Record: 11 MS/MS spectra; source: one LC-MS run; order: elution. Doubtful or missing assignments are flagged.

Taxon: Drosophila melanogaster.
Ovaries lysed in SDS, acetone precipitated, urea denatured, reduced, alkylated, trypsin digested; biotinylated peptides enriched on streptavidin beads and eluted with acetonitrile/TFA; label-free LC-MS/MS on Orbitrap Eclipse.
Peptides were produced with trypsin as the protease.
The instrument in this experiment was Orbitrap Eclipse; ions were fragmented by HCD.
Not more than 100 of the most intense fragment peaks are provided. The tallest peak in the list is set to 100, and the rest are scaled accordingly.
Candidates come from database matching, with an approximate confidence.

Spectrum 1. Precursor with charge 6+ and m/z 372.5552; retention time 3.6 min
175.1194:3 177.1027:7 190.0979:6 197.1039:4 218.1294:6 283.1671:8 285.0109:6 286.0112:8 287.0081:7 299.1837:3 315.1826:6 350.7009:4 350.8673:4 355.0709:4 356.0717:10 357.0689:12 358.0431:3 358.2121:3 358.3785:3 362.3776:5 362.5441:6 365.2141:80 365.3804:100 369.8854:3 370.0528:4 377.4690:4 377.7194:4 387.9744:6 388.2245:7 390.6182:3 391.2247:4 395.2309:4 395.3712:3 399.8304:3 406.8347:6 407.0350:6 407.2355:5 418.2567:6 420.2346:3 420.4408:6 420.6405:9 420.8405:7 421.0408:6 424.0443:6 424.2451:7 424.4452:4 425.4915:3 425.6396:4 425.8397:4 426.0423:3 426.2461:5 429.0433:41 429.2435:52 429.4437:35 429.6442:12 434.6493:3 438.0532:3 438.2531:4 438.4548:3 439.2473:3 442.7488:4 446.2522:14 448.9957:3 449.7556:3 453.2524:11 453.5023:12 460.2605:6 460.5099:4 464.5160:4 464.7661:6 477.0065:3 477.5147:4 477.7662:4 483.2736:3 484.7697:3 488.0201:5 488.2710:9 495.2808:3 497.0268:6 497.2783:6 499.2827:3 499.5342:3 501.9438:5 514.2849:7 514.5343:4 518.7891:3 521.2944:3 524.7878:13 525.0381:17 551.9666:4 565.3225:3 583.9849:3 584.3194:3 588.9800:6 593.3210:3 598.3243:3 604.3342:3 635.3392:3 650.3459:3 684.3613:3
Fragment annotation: none
Possible peptides: unidentified

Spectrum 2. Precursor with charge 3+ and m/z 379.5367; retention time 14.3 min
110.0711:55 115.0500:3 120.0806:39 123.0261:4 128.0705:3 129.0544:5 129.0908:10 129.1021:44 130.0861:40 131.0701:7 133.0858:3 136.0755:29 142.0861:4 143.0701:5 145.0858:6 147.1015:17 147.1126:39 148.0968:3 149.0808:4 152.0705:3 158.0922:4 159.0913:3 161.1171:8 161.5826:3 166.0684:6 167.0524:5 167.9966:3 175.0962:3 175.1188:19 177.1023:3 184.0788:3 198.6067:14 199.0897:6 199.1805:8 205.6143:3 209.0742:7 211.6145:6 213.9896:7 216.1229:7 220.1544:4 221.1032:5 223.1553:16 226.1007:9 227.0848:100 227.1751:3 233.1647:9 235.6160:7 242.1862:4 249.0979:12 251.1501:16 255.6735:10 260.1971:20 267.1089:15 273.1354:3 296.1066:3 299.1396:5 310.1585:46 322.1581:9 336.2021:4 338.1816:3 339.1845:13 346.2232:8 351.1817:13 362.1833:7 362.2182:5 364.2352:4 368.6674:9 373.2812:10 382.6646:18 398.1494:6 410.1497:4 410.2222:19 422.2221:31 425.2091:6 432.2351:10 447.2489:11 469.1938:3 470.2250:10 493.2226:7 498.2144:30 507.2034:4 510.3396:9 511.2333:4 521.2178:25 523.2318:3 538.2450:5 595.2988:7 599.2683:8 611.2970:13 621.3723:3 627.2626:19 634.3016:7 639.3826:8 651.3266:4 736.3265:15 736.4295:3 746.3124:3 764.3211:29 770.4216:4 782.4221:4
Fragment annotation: none
Possible peptides: unassigned

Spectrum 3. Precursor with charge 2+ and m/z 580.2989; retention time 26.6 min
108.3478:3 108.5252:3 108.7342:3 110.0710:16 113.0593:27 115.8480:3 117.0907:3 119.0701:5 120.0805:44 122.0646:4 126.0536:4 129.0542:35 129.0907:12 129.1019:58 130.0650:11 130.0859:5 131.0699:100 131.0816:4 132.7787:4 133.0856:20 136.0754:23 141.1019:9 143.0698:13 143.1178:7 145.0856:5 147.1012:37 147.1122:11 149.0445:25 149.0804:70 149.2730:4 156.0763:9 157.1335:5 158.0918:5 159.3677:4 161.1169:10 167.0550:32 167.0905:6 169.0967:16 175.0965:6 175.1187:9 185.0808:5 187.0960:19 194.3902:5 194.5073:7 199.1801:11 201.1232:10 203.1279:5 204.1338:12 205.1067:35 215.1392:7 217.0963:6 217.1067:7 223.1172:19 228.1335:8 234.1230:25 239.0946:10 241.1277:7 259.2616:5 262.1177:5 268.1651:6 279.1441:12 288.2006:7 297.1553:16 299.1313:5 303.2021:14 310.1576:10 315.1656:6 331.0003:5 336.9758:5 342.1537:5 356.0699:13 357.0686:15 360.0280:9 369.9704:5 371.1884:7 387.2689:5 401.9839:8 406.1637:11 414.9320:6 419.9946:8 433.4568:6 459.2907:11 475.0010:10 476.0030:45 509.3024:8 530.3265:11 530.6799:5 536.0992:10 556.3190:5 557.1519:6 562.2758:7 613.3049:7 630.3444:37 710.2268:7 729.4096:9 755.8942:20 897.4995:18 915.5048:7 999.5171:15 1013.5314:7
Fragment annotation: none
Possible peptides: unidentified

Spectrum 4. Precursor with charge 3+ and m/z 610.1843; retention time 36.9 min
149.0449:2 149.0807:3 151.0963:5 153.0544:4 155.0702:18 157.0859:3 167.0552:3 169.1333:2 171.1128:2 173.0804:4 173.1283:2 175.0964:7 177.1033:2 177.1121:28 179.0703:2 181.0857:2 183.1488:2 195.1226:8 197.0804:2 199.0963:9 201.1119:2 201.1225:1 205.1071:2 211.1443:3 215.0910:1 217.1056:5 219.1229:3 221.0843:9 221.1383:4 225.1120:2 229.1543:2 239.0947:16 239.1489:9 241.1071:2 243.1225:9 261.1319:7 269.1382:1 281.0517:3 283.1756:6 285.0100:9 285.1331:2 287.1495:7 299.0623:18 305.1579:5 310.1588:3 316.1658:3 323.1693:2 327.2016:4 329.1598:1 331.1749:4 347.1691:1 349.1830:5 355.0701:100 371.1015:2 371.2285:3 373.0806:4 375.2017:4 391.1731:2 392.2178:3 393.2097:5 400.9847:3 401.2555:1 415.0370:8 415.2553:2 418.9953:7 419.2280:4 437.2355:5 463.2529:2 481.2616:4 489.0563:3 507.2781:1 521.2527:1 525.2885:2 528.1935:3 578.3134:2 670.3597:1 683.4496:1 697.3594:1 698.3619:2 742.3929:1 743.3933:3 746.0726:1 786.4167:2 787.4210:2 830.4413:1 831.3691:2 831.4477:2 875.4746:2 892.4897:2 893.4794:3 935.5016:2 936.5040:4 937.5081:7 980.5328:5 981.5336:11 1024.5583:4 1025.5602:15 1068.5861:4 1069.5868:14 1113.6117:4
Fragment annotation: none
Possible peptides: none found

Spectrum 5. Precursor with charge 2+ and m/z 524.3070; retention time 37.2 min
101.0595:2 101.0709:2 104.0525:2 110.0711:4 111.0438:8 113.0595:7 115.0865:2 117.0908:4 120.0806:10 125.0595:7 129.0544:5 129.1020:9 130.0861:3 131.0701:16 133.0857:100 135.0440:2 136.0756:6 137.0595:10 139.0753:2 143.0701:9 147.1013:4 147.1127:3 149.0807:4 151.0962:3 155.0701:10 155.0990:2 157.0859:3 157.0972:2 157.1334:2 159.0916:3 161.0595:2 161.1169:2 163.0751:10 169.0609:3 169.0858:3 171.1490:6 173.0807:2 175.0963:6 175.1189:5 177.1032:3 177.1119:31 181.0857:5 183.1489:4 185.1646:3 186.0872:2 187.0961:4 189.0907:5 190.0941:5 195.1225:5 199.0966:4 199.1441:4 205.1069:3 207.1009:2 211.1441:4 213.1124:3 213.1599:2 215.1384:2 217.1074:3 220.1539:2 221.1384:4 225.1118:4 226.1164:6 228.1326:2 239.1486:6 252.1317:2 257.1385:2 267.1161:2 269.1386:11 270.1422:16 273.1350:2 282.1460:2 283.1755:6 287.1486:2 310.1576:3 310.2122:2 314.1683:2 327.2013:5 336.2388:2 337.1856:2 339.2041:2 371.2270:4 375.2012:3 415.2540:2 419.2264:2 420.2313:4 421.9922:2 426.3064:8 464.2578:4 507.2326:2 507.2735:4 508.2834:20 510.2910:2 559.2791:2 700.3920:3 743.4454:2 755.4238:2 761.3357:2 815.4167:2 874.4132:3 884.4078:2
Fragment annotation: none
Possible peptides: unknown

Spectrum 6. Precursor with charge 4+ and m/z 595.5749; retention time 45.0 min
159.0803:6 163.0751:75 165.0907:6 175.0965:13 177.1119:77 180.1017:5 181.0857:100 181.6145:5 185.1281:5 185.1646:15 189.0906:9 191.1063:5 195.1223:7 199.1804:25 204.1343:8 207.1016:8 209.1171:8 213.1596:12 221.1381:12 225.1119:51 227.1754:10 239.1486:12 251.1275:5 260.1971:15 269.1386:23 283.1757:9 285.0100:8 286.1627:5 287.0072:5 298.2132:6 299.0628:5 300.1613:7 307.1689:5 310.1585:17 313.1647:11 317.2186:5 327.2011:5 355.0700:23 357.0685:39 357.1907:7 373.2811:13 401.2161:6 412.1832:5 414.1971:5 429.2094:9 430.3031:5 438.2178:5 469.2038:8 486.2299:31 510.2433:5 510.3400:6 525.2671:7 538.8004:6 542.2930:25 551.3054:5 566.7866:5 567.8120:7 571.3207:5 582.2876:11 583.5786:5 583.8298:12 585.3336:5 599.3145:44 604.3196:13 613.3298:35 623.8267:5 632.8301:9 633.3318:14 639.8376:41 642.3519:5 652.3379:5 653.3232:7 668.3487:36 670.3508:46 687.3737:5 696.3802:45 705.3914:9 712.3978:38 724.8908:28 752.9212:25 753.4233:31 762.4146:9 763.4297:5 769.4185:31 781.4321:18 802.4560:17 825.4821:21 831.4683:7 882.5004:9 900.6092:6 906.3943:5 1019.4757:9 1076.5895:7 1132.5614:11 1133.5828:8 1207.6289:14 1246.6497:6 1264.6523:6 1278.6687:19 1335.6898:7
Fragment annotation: none
Possible peptides: unidentified

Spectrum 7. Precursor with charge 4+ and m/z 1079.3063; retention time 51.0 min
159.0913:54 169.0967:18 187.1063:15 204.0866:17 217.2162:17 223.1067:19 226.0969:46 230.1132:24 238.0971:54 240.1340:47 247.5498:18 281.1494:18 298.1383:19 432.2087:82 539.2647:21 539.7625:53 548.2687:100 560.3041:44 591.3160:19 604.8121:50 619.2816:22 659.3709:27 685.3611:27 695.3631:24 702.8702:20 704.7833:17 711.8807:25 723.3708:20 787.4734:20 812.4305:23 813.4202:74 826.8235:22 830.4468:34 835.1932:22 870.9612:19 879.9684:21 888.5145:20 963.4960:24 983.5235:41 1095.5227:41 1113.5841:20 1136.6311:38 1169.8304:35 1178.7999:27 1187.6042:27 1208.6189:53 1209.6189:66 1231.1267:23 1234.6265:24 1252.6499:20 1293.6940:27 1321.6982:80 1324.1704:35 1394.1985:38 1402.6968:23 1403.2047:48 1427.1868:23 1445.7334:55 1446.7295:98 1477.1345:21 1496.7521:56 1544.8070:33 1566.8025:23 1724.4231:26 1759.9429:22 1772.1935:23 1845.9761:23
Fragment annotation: none
Possible peptides: no reliable match

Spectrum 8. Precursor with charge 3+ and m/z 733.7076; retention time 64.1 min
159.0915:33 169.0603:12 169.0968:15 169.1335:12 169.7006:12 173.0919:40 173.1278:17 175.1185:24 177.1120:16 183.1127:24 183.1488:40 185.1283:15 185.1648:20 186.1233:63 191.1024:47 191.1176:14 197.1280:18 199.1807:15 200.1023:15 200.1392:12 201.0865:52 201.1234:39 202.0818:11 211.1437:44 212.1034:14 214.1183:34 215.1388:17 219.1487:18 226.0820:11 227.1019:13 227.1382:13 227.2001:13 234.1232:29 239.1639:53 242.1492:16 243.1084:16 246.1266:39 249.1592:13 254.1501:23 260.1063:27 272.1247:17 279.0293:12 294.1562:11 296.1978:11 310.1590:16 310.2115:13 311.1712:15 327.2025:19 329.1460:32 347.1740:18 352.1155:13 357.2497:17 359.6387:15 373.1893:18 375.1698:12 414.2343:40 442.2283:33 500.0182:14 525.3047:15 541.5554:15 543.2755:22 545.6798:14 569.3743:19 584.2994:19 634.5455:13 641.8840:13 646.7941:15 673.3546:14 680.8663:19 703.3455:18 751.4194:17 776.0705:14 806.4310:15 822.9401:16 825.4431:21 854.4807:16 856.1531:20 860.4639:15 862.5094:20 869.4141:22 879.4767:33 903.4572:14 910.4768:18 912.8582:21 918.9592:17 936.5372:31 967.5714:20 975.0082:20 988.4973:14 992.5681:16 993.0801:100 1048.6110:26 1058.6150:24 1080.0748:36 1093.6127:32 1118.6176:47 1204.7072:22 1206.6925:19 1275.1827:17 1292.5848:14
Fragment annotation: none
Possible peptides: no peptide assigned
Some peaks fit a peptide that may have been co-isolated: NVIATRAQLIGDTIYLALPR, charge 3, m/z 733.43; its peaks: 175.1185 -> y1 | 214.1183 -> b2 | 327.2025 -> b3 | 569.3743 -> y5 | 854.4807 -> b8 | 967.5714 -> b9 | 1118.6176 -> y10

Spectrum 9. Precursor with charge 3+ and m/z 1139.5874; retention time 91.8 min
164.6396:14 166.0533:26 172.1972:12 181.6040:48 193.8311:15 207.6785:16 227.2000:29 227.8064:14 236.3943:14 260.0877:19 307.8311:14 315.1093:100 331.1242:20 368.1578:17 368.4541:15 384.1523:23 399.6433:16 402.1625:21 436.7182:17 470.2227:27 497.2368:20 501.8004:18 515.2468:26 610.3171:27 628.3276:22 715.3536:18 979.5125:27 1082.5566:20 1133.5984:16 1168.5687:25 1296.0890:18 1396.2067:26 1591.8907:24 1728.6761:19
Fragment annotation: none
Possible peptides: unidentified

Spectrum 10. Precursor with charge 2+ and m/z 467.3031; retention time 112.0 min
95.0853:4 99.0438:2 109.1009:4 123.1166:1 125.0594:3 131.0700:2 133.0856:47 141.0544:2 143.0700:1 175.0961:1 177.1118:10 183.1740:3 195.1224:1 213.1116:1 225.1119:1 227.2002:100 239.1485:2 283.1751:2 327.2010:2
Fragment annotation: none
Possible peptides: no reliable match

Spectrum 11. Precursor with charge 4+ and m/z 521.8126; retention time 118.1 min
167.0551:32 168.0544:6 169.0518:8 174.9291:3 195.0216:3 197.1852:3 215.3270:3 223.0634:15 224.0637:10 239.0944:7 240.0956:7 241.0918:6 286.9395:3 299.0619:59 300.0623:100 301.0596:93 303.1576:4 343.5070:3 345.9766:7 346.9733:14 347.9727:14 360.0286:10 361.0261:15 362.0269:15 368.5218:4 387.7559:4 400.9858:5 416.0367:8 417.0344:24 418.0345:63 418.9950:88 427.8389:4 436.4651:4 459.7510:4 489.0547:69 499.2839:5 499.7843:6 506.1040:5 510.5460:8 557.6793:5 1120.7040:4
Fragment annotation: none
Possible peptides: unknown